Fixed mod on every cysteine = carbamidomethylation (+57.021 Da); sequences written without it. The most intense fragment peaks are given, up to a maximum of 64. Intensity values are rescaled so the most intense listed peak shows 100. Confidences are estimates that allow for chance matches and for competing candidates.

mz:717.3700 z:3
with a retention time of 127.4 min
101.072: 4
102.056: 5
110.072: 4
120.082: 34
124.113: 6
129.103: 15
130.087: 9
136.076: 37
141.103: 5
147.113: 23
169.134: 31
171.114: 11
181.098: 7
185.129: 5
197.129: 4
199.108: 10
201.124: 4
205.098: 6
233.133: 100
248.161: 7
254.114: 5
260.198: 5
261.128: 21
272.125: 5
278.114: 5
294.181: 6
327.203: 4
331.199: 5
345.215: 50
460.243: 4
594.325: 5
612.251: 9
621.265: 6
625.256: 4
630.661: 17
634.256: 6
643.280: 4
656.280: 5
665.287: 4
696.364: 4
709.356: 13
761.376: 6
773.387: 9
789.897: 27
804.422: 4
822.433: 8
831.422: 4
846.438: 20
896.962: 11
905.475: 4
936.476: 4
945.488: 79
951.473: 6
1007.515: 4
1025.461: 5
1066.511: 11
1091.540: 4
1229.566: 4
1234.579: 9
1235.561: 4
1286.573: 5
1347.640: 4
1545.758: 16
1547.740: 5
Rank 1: M[Oxidation]LPTLGGEEGVSRIYADPTK
Match confidence: very likely
Competing matches: none close
Monoisotopic mass: 2149.0725 Da
Mass error: +7.3 ppm
Share of listed intensity explained: 61%
Taxon: Homo sapiens
Observed mass: 2149.088 Da
Residues the ladder does not order: M1-L2, G6-A16
Peak identities: 233.13: a2+ | 945.49: y18++ | 345.22: y3+ | 136.08: imm Y | 789.90: y15++ | 147.11: y1+ | 261.13: b2+ | 846.44: y16++ | 630.66: y18+++ | 129.10: y1-H2O+ | 896.96: y17++ | 171.11: LG internal | 199.11: PT internal | 130.09: y1-NH3+ | 181.10: PT-H2O internal | 248.16: y2+ | 294.18: b3-CH4SO+ | 102.06: imm E | 936.48: y18-H2O++ | 197.13: b2-CH4SO+ | 460.24: y4+ | 327.20: y3-H2O+

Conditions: Species sampled: Homo sapiens. Sample conditions: method: Q Exactive, LC-MS/MS. Proteins were digested with trypsin. Precursors were fragmented using HCD.